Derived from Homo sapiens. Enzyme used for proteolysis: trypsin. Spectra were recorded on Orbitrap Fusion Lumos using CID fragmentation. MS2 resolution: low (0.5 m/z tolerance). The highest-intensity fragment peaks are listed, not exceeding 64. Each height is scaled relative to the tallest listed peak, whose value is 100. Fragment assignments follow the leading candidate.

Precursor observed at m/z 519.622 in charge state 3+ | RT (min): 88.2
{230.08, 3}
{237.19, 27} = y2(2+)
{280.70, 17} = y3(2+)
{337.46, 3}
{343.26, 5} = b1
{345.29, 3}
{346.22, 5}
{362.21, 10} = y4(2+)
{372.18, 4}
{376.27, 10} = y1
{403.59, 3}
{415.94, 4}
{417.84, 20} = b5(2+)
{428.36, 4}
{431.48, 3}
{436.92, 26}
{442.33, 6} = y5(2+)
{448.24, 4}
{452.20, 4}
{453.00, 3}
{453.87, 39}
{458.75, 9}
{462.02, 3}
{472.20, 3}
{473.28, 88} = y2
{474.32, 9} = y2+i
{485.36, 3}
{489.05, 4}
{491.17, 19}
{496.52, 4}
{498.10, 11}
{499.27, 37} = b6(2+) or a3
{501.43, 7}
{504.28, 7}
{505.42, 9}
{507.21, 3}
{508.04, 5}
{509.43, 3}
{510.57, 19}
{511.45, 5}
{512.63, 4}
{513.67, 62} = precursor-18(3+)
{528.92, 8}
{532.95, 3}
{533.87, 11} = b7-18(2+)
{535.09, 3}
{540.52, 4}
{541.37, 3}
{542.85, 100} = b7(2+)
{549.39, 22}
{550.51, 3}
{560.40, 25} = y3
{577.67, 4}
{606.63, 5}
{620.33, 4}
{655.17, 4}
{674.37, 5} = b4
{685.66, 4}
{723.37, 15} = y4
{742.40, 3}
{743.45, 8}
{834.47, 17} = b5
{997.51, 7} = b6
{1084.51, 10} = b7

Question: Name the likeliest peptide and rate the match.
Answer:
1. [+229.1629]-IPSFC[+57.0215]YSPK[+229.1629] [99%]

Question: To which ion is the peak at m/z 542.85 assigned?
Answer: m/z 542.85, ion b7(2+), the first 7 residues (IPSFCYS), charge 2+.

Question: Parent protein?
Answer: Tissue factor pathway inhibitor 2 (TFPI2, P48307), residues 154 to 162.

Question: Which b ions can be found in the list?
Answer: b1, b4, b5, b6 and b7.